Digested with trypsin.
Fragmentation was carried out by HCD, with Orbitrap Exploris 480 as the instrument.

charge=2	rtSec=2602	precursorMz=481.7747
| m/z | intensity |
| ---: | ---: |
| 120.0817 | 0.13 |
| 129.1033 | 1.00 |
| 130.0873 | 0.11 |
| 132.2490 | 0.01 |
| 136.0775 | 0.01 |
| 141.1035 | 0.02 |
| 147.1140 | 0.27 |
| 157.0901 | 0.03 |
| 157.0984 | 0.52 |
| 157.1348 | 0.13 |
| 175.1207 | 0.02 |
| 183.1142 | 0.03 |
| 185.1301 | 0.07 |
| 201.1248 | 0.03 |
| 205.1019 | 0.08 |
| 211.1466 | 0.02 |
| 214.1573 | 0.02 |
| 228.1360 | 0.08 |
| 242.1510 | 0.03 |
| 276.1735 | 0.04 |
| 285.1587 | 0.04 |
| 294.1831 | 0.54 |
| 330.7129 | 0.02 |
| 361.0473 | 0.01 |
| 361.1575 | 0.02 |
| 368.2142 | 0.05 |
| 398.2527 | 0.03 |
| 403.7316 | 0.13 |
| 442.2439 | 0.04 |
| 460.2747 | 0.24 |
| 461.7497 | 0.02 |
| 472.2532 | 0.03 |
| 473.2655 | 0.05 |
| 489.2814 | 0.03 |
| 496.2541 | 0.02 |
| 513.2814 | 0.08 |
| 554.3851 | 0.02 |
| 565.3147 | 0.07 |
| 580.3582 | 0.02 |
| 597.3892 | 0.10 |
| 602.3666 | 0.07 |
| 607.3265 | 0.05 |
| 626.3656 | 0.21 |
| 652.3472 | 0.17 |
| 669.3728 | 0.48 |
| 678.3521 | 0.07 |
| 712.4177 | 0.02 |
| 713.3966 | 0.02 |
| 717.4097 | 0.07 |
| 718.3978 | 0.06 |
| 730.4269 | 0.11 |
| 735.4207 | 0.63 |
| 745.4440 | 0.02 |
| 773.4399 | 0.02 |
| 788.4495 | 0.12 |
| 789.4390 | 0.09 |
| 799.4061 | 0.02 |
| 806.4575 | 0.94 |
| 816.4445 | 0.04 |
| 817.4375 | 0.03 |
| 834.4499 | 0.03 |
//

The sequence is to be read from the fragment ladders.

The precursor is at m/z 481.7747, its charge is 2+, and its neutral mass is 961.535 Da.

y ions: C-terminus first, starting mass water plus a proton (19.018):
y1 147.1140: +128.0962 = K
y2 294.1831: +147.0691 = F
y4 565.3147: +271.1316 = maybe D + R; order not shown
y6 735.4207: +170.1060 = maybe A + V, or G + L/I; order not shown
y7 806.4575: +71.0368 = A
From the final y ion to the whole peptide (MH+): 156.08 = maybe R, or G + V; order not shown

Reading from the N-terminal end, the b series starts at a proton (1.007):
b ion 157.0984: +156.0911 = maybe R, or G + V; order not shown
b ion 228.1360: +71.0376 = A
b ion 285.1587: +57.0227 = G
b ion 669.3728: +384.2141 = a stretch of undetermined residues
b ion 816.4445: +147.0717 = F
Last b ion to MH+ minus water: 128.09 = K

b 285.1587 plus y 565.3147 differs from the neutral mass plus two protons by 113.08 = L/I

From these steps alone: [156.0911]AGL[271.1316]FK. Mass does not tell L from I, so L stands for either.

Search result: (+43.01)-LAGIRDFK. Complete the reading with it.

(+43.01)-L accounts for the 156.0911 gap (calc. 156.090).
RD accounts for the 271.1316 gap (calc. 271.128).
Peptide mass: 961.535 Da (calculated).

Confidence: 0.85
Matched peaks: 120.0817 (immonium F), 129.1033 (a1), 130.0873 (y1-NH3), 147.1140 (y1), 157.0984 (b1), 228.1360 (b2), 242.1510 (AGI internal), 276.1735 (y2-H2O), 285.1587 (b3), 294.1831 (y2), 368.2142 (y6^2), 398.2527 (AGIR internal), 403.7316 (y7^2), 442.2439 (GIRD internal), 473.2655 (precursor-NH3^2), 565.3147 (y4), 652.3472 (b6-NH3), 669.3728 (b6), 717.4097 (y6-H2O), 718.3978 (y6-NH3), 735.4207 (y6), 788.4495 (y7-H2O), 789.4390 (y7-NH3), 806.4575 (y7), 816.4445 (b7)